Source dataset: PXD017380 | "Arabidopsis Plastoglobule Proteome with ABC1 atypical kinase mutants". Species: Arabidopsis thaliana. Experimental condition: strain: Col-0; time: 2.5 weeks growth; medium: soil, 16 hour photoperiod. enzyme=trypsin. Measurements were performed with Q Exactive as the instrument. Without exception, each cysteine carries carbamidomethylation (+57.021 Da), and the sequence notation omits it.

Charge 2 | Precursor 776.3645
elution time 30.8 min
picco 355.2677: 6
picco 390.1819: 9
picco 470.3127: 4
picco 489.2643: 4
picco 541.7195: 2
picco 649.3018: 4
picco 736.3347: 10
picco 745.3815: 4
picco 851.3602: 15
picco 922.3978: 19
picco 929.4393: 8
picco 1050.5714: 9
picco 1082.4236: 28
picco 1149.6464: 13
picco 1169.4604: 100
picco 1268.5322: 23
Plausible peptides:
  LGLVSCADSCVGDAK (prob. 99%)
PTMs: only the fixed ones
Measured neutral mass: 1550.714 Da
Residues the ladder does not order: L1-L3, V11-K15
Ions assigned: y5 489.2643, y6 649.3018, y7 736.3347, y8 851.3602, y9 922.3978, y10 1082.4236, y10++ 541.7195, y11 1169.4604, y12 1268.5322